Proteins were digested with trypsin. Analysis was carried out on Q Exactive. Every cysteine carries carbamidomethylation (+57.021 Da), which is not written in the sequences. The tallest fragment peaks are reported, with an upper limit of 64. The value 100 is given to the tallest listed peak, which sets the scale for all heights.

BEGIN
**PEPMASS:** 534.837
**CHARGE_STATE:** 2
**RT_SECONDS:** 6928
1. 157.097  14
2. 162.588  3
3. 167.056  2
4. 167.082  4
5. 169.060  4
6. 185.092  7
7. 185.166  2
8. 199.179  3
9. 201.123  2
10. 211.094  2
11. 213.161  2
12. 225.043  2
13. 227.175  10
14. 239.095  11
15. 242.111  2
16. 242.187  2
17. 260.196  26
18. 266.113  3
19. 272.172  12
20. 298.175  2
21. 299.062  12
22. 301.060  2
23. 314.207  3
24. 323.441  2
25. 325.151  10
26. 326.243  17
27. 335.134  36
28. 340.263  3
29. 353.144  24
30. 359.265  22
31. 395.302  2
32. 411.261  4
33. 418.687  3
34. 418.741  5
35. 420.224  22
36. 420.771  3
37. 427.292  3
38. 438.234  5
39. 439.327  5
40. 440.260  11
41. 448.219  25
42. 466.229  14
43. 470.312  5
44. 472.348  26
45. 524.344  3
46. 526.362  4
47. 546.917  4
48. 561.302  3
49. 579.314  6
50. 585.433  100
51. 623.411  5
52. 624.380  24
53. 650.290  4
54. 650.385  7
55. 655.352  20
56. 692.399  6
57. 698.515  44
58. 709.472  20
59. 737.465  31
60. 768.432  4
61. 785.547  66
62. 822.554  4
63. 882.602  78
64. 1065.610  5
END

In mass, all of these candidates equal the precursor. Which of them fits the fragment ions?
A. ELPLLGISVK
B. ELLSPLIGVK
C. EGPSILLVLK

(C)
How many b and y ions match? 1 for A, 1 for B and 8 for C.

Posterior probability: 95%
Fragment matches: 585.433 (y5); 882.602 (y8); 785.547 (y7); 698.515 (y6); 472.348 (y4); 260.196 (y2); 353.144 (b4-H2O); 359.265 (y3); 326.243 (LLV internal); 466.229 (b5-H2O); 157.097 (PS-CO internal); 227.175 (IL internal); 185.092 (PS internal); 692.399 (b7-H2O); 579.314 (b6-H2O); 439.327 (ILLV internal); 623.411 (PSILLV internal); 470.312 (y9^2); 167.082 (PS-H2O internal); 169.060 (b2-H2O); 411.261 (PSIL internal); 524.344 (PSILL internal); 427.292 (SILL internal); 266.113 (b3-H2O); 199.179 (IL-CO internal); 314.207 (SIL internal); 213.161 (LV internal); 298.175 (PSI internal); 242.111 (GPS internal); 242.187 (y2-H2O); 201.123 (SI internal); 185.166 (LV-CO internal)